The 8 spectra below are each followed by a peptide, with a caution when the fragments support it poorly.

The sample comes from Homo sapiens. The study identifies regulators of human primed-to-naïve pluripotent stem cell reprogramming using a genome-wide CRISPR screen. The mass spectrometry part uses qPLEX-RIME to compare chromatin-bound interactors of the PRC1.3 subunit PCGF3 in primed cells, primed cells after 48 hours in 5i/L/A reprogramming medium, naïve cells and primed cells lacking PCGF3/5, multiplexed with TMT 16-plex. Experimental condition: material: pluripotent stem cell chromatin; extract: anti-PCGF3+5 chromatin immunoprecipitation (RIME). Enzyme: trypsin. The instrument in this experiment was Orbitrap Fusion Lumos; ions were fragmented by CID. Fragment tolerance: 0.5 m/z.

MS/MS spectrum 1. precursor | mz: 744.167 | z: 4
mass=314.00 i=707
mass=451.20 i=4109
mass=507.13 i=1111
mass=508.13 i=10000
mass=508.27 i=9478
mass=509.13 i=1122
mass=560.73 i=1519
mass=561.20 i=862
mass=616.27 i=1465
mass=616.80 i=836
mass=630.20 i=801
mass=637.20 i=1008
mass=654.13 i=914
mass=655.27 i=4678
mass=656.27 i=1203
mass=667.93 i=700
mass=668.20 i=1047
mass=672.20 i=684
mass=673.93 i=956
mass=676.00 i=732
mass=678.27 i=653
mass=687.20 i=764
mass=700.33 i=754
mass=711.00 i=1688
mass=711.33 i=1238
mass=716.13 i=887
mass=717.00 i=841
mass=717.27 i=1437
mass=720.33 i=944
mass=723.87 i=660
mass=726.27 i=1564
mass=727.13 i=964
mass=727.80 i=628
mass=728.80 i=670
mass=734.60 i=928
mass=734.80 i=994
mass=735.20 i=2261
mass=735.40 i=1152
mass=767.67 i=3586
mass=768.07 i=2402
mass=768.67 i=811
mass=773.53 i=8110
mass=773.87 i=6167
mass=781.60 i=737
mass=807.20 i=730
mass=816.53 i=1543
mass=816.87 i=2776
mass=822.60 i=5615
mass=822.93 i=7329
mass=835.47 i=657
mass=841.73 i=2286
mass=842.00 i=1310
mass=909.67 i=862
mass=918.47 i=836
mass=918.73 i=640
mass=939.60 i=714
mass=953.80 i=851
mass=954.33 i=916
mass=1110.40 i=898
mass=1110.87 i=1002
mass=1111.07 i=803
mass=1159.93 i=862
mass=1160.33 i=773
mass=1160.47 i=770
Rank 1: (+304.21)-LFIGGLNTETNEK(+114.03)ALEAVFGK(+304.21), fairly high
Calculated monoisotopic mass: 2972.6356 Da | Residues the ladder does not order: L1-I3, G5-T10, N11-A14, L15-A17
Identified fragments: y_2 = 508.13, y_3 = 655.27, y_1 = 451.20, y_3 13C = 656.27, b_4 = 735.40, b_17^2 = 1110.40, b_18^2 = 1159.93, b_14^2 = 953.80, b_13^2 or y_13-H2O^2 = 918.47, b_10^2 = 676.00, b_11-H2O^2 = 723.87, b_3 = 678.27

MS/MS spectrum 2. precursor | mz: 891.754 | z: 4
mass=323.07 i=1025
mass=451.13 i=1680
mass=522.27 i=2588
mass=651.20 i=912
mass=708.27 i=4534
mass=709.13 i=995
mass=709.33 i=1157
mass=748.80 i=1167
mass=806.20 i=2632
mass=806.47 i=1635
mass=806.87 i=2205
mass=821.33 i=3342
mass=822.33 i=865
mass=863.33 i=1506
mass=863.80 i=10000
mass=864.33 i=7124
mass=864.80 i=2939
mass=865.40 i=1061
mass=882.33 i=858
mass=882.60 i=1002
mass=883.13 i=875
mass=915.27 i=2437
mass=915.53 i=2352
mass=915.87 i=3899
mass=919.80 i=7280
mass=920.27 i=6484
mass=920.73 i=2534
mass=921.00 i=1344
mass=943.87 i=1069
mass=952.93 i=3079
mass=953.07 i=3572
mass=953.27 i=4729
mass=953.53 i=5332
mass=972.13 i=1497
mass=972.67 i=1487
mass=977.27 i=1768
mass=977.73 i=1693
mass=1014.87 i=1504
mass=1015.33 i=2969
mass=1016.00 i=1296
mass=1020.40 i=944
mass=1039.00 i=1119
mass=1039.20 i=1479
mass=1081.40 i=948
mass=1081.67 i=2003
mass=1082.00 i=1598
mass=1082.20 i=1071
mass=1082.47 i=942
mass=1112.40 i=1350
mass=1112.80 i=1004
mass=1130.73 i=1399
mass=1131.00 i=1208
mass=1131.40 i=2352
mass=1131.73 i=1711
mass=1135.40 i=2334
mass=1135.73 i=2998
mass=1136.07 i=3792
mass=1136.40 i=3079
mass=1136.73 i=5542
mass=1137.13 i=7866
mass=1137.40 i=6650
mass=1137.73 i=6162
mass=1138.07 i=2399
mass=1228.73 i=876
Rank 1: unassigned

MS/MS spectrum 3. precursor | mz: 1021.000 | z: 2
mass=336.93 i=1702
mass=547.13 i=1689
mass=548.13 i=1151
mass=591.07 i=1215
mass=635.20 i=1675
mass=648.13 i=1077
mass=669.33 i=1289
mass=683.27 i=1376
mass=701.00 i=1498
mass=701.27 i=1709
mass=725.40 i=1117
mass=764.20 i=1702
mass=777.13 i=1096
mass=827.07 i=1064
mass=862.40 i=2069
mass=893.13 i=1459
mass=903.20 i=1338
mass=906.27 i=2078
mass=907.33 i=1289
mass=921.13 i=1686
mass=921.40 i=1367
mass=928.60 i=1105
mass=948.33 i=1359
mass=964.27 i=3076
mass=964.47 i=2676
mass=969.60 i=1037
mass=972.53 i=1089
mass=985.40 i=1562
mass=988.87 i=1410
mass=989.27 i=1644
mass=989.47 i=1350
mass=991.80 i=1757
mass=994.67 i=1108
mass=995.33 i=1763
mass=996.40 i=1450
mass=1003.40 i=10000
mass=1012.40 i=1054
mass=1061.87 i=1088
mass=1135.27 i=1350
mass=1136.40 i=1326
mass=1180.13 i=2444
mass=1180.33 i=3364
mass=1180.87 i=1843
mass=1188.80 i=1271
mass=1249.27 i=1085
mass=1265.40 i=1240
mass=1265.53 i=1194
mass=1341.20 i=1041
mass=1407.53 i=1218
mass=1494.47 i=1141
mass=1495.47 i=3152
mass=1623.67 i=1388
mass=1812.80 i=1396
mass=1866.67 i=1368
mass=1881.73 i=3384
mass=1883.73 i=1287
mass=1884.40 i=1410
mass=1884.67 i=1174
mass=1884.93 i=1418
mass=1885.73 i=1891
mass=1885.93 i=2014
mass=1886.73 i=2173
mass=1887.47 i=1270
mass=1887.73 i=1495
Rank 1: (+304.21)-K(+114.03)TEELEEESFPER, low
Identified fragments: b_4 = 906.27, y_6 = 764.20, b_1 = 547.13, y_5 = 635.20, y_7 = 893.13, b_10-NH3 = 1623.67, b_12 = 1866.67, y_9 = 1135.27, b_4 13C = 907.33, y_12 = 1494.47, b_3 = 777.13, b_2 = 648.13

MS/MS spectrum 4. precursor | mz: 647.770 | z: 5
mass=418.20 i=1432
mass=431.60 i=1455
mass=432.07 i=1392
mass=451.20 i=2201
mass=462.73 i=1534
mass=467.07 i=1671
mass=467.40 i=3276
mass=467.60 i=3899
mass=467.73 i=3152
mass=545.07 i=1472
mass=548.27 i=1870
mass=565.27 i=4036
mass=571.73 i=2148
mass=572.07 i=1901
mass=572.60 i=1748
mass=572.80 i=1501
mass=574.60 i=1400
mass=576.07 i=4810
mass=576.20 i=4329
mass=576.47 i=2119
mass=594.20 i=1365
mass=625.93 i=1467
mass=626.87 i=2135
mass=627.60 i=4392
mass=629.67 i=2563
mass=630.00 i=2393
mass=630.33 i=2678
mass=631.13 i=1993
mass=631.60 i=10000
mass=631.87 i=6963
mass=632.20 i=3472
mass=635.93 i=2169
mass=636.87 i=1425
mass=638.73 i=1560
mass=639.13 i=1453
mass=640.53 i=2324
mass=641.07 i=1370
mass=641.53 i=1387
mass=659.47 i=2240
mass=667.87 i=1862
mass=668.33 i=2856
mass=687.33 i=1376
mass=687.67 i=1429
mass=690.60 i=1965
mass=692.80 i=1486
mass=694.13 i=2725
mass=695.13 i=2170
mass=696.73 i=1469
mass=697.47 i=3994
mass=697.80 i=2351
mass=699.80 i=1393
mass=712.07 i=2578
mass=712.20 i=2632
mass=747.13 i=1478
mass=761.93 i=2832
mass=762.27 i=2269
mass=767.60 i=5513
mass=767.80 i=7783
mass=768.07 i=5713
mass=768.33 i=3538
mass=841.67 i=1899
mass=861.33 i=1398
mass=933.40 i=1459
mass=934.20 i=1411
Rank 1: (+304.21)-LN(+0.98)DSQAPK(+304.21)ADAQQNK(+304.21)FNK(+304.21), very low; (+304.21)-LNDSQAPK(+304.21)ADAQQN(+0.98)K(+304.21)FNK(+304.21), very low; (+304.21)-LNDSQ(+0.98)APK(+304.21)ADAQQNK(+304.21)FNK(+304.21), very low; (+304.21)-LNDSQAPK(+304.21)ADAQ(+0.98)QNK(+304.21)FNK(+304.21), very low
The fragments leave the site open.
Identified fragments, assuming the first: b_9^2 = 768.07, y_2 = 565.27, y_3 = 712.20, y_1 = 451.20, b_1 = 418.20

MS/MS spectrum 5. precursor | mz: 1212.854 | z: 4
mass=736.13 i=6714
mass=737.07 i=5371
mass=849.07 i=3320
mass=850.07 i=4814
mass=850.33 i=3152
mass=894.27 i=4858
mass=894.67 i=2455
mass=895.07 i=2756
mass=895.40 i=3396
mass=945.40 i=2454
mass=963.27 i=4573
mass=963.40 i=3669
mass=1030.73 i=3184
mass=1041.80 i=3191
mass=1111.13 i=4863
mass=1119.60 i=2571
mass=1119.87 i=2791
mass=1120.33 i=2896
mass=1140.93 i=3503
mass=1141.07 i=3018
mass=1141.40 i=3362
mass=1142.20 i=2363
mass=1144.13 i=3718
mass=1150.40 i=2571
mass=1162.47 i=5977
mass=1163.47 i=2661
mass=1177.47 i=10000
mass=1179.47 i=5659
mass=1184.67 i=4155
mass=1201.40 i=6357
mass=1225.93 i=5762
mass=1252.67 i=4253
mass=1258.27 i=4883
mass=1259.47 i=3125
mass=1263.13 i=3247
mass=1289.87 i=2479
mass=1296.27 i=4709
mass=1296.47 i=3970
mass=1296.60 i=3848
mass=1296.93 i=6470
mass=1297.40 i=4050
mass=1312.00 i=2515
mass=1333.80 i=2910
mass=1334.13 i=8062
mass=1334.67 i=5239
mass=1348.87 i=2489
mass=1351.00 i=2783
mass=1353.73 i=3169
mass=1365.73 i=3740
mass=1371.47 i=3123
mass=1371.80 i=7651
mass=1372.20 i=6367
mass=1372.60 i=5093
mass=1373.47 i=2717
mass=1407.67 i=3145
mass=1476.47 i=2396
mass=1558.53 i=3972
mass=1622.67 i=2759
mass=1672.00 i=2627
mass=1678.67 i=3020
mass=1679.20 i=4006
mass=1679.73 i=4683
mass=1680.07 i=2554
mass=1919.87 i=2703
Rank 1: (+304.21)-LDNLQQEIDFLTALYQAELSQM(+15.99)QTQISETNVILSMDNN(+0.98)R, very low; (+304.21)-LDNLQQEIDFLTALYQAELSQM(+15.99)QTQISETNVILSMDN(+0.98)NR, very low
The fragments leave the site open.
Identified fragments, assuming the first: y_7 = 850.07, y_8 = 963.27, b_20-H2O^2 = 1296.60, b_26^2 = 1678.67, y_19^2 = 1120.33, y_13-NH3 = 1476.47

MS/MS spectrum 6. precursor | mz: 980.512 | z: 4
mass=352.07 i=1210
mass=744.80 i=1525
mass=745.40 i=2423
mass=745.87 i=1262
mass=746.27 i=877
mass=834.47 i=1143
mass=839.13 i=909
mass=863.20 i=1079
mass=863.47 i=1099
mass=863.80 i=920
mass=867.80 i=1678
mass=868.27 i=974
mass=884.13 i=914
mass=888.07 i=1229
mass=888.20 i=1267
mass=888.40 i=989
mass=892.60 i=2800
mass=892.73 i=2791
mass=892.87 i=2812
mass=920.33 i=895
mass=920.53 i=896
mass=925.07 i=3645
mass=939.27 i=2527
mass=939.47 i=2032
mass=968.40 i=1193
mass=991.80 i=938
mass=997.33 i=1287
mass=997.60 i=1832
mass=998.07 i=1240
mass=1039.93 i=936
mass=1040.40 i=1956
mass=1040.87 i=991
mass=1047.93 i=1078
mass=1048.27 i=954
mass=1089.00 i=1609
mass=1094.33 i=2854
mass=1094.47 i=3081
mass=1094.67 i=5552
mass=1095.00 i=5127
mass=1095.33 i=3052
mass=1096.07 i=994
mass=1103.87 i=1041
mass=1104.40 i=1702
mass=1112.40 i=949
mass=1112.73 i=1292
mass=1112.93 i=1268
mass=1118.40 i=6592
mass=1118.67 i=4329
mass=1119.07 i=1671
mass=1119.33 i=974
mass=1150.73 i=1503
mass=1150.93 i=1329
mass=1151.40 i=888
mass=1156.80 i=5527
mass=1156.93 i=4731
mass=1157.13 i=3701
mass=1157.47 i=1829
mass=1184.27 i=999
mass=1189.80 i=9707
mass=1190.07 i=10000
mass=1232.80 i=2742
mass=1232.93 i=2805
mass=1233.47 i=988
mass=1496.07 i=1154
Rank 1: (+304.21)-IITITGTQDQIQNAQYLLQNSVK(+114.03)QYADVEGF with an M+2 precursor, low
Identified fragments: y_18^2 = 1094.33, b_4 = 745.40, y_3 = 352.07, b_17^2 = 1103.87, y_19^2 or b_18-H2O^2 = 1151.40

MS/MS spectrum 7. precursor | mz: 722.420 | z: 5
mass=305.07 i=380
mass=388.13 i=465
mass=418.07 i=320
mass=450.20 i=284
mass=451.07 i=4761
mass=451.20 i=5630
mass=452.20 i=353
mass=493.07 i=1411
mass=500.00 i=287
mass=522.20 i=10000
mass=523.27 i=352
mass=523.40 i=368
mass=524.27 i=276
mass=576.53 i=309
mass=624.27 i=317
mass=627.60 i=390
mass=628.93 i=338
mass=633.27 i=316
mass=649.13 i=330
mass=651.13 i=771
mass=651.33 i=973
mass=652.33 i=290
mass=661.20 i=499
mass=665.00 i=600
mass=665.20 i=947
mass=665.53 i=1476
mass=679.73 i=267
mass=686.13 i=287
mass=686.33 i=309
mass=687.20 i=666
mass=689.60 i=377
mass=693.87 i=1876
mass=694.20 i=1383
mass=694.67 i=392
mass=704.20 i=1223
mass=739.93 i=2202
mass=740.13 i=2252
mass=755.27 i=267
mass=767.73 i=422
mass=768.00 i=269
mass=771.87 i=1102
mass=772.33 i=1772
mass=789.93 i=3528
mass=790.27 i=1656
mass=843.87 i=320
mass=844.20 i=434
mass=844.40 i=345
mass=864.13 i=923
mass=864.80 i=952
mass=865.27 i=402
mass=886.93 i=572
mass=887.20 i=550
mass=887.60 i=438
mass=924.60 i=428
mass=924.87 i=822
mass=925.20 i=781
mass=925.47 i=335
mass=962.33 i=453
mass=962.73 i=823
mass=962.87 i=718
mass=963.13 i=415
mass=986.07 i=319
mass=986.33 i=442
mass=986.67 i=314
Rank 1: (+304.21)-N(+0.98)GFIQSLK(+304.21)DDPSVSK(+304.21)EILAEAK(+304.21) with an M+1 precursor, fairly high
Calculated monoisotopic mass: 3606.0663 Da | Residues the ladder does not order: N1-F3, I4-D10, P11-I17
Identified fragments: y_2 = 522.20, y_1 = 451.20, y_14^3 or y_4-H2O = 704.20, y_3 = 651.33, b_10^2 = 864.80, b_18^3 = 962.73, b_17^3 = 924.87, y_1 13C = 452.20, y_2 13C = 523.27, b_3 = 624.27, y_3-H2O = 633.27, y_3 13C = 652.33

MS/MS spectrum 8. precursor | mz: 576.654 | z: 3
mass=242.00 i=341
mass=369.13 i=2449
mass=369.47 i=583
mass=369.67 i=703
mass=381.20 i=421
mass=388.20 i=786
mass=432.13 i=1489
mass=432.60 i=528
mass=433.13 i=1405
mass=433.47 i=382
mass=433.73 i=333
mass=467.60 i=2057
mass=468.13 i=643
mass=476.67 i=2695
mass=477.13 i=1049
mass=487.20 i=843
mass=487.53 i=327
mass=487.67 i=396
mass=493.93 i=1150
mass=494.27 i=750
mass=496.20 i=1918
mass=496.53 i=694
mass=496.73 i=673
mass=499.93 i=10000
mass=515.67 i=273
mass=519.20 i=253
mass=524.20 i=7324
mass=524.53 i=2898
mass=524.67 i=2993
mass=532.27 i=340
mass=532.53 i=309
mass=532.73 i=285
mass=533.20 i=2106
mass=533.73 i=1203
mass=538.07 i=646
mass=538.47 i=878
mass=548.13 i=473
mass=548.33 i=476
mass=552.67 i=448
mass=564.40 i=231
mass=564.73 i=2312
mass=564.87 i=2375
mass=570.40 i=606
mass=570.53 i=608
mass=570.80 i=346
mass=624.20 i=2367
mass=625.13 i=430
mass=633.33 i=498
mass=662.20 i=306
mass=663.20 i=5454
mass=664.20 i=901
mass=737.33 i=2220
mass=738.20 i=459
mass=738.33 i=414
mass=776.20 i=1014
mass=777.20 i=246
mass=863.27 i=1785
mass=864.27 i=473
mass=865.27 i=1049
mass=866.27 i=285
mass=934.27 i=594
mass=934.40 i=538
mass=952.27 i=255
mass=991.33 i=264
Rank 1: (+304.21)-Q(+0.98)RFGASLGSLSSGR, medium; (+304.21)-QRFGASLGSLSSGR with an M+1 precursor, very low
The extra dalton could be deamidation or an isotope peak.
Identified fragments, assuming the first: b_7-H2O^2 = 524.20, y_7 = 663.20, b_6^2 = 476.67, b_3^2 = 369.13, b_3 = 737.33, b_7^2 = 533.20, y_10^2 = 467.60, y_11^2 = 496.20, y_9 = 863.27, y_9^2 or y_13^3 = 432.13, b_5 = 865.27, y_8 or b_4-H2O = 776.20, y_7 13C = 664.20, y_11-H2O^2 = 487.20, y_9 13C = 864.27, b_3 13C = 738.20, b_5 13C = 866.27, y_11 = 991.33, b_6 = 952.27, y_5 = 519.20